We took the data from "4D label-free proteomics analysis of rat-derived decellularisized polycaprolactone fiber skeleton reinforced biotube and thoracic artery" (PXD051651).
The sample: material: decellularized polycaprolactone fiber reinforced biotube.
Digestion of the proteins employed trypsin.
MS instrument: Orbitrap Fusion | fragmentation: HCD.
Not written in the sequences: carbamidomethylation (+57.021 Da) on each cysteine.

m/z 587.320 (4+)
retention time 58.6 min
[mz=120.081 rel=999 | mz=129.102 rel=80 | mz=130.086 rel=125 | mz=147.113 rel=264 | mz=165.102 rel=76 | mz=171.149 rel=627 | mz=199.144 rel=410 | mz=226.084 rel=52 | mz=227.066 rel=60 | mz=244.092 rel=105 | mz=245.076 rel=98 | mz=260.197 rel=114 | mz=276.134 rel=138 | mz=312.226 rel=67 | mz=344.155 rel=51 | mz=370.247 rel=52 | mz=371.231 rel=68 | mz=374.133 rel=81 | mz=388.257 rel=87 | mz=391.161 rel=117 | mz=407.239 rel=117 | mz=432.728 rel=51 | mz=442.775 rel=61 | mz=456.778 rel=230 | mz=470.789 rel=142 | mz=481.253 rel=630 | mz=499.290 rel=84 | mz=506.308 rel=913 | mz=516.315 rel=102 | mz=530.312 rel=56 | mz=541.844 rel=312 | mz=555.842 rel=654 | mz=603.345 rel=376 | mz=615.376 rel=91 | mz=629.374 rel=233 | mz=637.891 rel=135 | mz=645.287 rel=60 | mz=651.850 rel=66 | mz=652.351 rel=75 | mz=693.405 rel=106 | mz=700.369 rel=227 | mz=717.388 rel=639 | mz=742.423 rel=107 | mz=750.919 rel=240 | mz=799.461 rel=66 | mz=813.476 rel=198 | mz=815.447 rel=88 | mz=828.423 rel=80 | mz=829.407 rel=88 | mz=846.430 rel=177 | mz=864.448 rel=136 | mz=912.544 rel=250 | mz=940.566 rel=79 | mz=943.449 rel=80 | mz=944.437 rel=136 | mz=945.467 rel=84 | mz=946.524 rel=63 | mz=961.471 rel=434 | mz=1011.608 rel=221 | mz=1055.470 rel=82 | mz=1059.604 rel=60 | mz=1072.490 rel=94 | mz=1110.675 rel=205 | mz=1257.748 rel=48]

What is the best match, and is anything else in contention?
{"VVIALHHGLAVFQDENSQQLK": 0.99}

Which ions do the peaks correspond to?
immonium F 120.081, y1-H2O 129.102, y1-NH3 130.086, y1 147.113, a2 171.149, b2 199.144, int. DE-H2O 227.066, int. QD 244.092, int. DE 245.076, y2 260.197, int. FQ 276.134, b3 312.226, int. SQQ 344.155, y3-H2O 370.247, y3-NH3 371.231, y3 388.257, int. FQD 391.161, b9^2 470.789, y4-NH3 499.290, b10^2 506.308, y4 516.315, b11^2 555.842, y5 603.345, b12^2 629.374, b13^2 693.405, y6 717.388, b14^2 750.919, b15^2 815.447, y7-H2O 828.423, y7-NH3 829.407, y7 846.430, b9 940.566, y8-H2O 943.449, y8-NH3 944.437, b10 1011.608, y9-NH3 1072.490, b11 1110.675, b12 1257.748

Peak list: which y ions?
y1, y2, y3, y4, y5, y6 and y7.

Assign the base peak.
m/z 120.081 is due to immonium F, that is, the immonium ion of phenylalanine.